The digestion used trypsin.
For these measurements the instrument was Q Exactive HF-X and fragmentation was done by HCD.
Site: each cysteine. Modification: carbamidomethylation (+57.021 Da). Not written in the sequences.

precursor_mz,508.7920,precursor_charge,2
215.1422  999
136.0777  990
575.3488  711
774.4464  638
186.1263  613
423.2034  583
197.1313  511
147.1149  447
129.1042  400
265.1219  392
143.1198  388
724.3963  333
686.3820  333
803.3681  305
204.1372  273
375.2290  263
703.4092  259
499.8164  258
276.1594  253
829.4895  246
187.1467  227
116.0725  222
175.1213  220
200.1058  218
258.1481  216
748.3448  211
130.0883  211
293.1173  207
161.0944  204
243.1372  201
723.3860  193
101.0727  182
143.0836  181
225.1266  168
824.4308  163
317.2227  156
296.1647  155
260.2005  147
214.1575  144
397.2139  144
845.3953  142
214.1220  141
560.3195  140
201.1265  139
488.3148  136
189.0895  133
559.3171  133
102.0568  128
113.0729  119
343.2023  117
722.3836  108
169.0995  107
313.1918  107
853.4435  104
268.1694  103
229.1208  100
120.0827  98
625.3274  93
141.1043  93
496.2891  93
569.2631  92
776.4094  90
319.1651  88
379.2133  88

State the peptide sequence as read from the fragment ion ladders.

With a charge of 2+, the precursor at m/z 508.7920 amounts to 1015.569 Da as a neutral molecule.

y series | from C-terminus | start H2O + H+ (19.018):
y1 147.1149: +128.0971 = K
y2 276.1594: +129.0445 = E
y3 375.2290: +99.0696 = V
y4 488.3148: +113.0858 = L/I
y5 575.3488: +87.0340 = S
y6 703.4092: +128.0604 = Q
y7 774.4464: +71.0372 = A
From the end of the y ladder to the whole peptide (MH+): 242.13 = a gap, perhaps E + L/I, or K + N

These singly charged ions give only part of the sequence: <gap 242.13>AQSLVEK. Any L could be I.

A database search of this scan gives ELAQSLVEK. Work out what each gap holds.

EL accounts for the 242.13 gap (calc. 242.127).
Its calculated mass is 1015.555 Da, and the precursor gives 1015.569.

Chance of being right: 0.99
Peaks accounted for:
- 101.0727: Q immonium
- 102.0568: a1
- 129.1042: y1-H2O
- 130.0883: y1-NH3
- 147.1149: y1
- 215.1422: a2
- 225.1266: b2-H2O
- 243.1372: b2
- 258.1481: y2-H2O
- 276.1594: y2
- 296.1647: b3-H2O
- 313.1918: internal-LAQ
- 343.2023: y6-H2O 2+
- 375.2290: y3
- 379.2133: y7-NH3 2+
- 488.3148: y4
- 575.3488: y5
- 625.3274: b6-NH3
- 686.3820: y6-NH3
- 703.4092: y6
- 724.3963: b7-NH3
- 774.4464: y7
- 853.4435: b8-NH3